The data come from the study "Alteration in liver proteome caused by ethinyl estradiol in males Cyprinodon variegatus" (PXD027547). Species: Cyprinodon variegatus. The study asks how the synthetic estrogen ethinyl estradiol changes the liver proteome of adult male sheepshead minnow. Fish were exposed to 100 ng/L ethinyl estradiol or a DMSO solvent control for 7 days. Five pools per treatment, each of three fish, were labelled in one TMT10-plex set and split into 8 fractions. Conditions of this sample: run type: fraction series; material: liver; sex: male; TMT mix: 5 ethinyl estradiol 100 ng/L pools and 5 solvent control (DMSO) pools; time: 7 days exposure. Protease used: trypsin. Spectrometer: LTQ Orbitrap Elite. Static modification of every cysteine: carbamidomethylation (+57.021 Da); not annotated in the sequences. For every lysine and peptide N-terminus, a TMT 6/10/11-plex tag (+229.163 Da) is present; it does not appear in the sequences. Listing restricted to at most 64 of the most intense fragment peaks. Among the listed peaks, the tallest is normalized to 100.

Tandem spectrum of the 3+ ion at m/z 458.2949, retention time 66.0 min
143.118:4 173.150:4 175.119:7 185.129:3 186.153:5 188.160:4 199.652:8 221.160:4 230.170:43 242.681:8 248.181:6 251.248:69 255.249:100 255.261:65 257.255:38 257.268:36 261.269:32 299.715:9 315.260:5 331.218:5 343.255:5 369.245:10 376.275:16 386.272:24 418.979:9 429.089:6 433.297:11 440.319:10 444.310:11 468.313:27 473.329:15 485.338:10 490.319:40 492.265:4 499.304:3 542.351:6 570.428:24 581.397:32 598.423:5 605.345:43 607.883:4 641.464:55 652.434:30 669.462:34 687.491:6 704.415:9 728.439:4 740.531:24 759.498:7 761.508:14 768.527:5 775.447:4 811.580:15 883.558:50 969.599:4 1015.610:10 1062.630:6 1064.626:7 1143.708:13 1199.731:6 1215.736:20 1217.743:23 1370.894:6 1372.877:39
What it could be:
1) RVLAVDGGK | very strong, 99%
Chemical formula: C55[13C]8H111N15[15N]2O16 | Calculated mass: 1371.8604 Da | Mass error: +1.8 ppm | Matched intensity: 43% | Bonds covered: 8 of 8 | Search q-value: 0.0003 | Protein's organism: Cyprinodon variegatus | Neutral mass: 1371.863 Da | Order not shown by the fragments: none
Fragment annotation:
143.118 4 unknown
173.150 4 unknown
175.119 7 unknown
185.129 3 unknown
186.153 5 unknown
188.160 4 unknown
199.652 8 unknown
221.160 4 unknown
230.170 43 cleaved tag
242.681 8 unknown
248.181 6 unknown
251.248 69 unknown
255.249 100 unknown
255.261 65 unknown
257.255 38 unknown
257.268 36 unknown
261.269 32 unknown
299.715 9 b3++
315.260 5 unknown
331.218 5 unknown
343.255 5 unknown
369.245 10 unknown
376.275 16 y1
386.272 24 b1
418.979 9 unknown
429.089 6 unknown
433.297 11 y2
440.319 10 unknown
444.310 11 unknown
468.313 27 b2-NH3
473.329 15 unknown
485.338 10 b2
490.319 40 y3
492.265 4 unknown
499.304 3 b8++
542.351 6 unknown
570.428 24 a3
581.397 32 b3-NH3
598.423 5 b3
605.345 43 y4
607.883 4 unknown
641.464 55 a4
652.434 30 b4-NH3
669.462 34 b4
687.491 6 unknown
704.415 9 y5
728.439 4 unknown
740.531 24 a5
759.498 7 unknown
761.508 14 unknown
768.527 5 b5
775.447 4 y6
811.580 15 unknown
883.558 50 b6
969.599 4 y8-H2O
1015.610 10 unknown
1062.630 6 unknown
1064.626 7 unknown
1143.708 13 unknown
1199.731 6 unknown
1215.736 20 unknown
1217.743 23 unknown
1370.894 6 unknown
1372.877 39 unknown